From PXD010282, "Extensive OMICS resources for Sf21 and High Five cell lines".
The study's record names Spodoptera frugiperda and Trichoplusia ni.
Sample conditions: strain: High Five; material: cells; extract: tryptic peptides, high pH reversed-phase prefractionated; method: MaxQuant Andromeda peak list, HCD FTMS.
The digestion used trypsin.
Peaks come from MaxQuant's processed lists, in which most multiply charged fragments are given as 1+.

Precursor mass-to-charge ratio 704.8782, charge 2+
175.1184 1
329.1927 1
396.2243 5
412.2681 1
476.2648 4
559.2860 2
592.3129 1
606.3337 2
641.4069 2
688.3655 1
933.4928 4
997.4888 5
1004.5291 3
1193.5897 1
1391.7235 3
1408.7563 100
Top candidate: VVGRPTAHDAVMR (prob. 0.90)
Chemical formula: C59H101N21O17S | Precursor error: +1.0 ppm | Explained intensity: 87% | Bonds covered: 4 of 12 | Protein: Protein transport protein Sec24C isoform X1 (LOC113498362, A0A7E5W0N1) | Location: 983-995 | Species: Trichoplusia ni | Neutral mass: 1407.742 Da | Order not shown by the fragments: V1-R4, P5-D9, V11-M12
Interpreted peaks:
175.1184 1 y(1)
329.1927 1 unassigned
396.2243 5 unassigned
412.2681 1 b(4)
476.2648 4 y(4)
559.2860 2 unassigned
592.3129 1 unassigned
606.3337 2 unassigned
641.4069 2 unassigned
688.3655 1 unassigned
933.4928 4 b(9)
997.4888 5 y(9)
1004.5291 3 b(10)
1193.5897 1 y(11)-17
1391.7235 3 unassigned
1408.7563 100 prec